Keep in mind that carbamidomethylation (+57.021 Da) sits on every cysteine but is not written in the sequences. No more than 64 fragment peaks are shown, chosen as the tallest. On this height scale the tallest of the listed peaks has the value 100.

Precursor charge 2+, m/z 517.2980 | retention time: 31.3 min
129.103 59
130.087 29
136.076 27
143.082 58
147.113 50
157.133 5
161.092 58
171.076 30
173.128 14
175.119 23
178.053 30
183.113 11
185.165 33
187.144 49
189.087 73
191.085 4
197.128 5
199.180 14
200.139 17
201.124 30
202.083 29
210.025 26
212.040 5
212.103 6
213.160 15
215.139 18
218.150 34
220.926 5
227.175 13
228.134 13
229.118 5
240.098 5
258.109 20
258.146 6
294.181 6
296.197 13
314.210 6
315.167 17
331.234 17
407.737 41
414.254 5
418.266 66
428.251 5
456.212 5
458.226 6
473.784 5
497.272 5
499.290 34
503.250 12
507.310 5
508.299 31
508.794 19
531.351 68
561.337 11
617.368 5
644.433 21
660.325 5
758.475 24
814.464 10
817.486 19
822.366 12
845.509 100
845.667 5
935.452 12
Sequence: STSNILSLAK (confidence 99%)
Share of listed intensity explained: 58%
Backbone bonds with an ion: 9 of 9
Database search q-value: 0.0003
Residues whose order the peaks leave open: none
Peak labels:
* 147.113 = y1+
* 218.150 = y2+
* 331.234 = y3+
* 418.266 = y4+
* 531.351 = y5+
* 644.433 = y6+
* 758.475 = y7+
* 845.509 = y8+
* 473.784 = y9++
* 189.087 = b2+
* 503.250 = b5+
* 129.103 = y1-H2O+
* 130.087 = y1-NH3+
* 200.139 = y2-H2O+
* 201.124 = y2-NH3+
* 314.210 = y3-NH3+
* 414.254 = y8-H2O++
* 171.076 = b2-H2O+
* 258.109 = b3-H2O+
* 161.092 = a2+
* 199.180 = int. IL-CO
* 202.083 = int. SN
* 227.175 = int. IL
* 228.134 = int. NI
* 315.167 = int. SNI
* 428.251 = int. SNIL

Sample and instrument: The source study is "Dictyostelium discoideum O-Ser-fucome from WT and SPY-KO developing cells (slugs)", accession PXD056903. In terms of species, the sample is from Dictyostelium discoideum. The sample: strain: AX3; genotype: wild type; treatment: immunoprecipitation with anti-O-Ser-fucose antibody; extract: anti-FOS immunoprecipitate. Proteins were cut into peptides with trypsin. Acquired on Q Exactive Plus with HCD.